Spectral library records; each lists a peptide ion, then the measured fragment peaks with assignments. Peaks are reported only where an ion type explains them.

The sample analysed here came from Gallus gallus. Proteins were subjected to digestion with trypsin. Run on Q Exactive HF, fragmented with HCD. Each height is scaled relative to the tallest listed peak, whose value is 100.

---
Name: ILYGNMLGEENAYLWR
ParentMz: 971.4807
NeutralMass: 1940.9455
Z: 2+
mz: [136.076, 159.092, 172.072, 175.119, 199.181, 217.136, 221.092, 227.176, 245.131, 246.091, 249.160, 277.155, 303.113, 334.178, 335.136, 344.172, 361.199, 416.197, 448.220, 466.175, 474.284, 544.279, 637.346, 675.318, 692.344, 708.385, 822.428, 951.470, 1080.510, 1119.523, 1137.533, 1250.618, 1381.661, 1495.704, 1535.705, 1552.725, 1715.800]
intensity: [46, 4, 5, 23, 44, 4, 5, 33, 3, 3, 6, 5, 7, 3, 25, 3, 13, 4, 4, 7, 11, 11, 9, 6, 6, 7, 16, 20, 13, 5, 100, 54, 18, 10, 3, 24, 14]
annotation: ["Y immonium", "W immonium", "int(GN)", "y1", "a2", "int(ML-CO)", "int(YG)", "b2", "int(ML)", "int(NM)", "int(LY-CO)", "int(LY)", "int(GNM)", "int(LYG)", "int(YGN)", "y2-NH3", "y2", "int(GNML)", "int(LYGN)", "int(YGNM)", "y3", "b5-NH3", "y4", "b6-NH3", "b6", "y5", "y6", "y7", "y8", "y9-H2O", "y9", "y10", "y11", "y12", "y13-NH3", "y13", "y14"]
Estimated confidence: very strong, 99%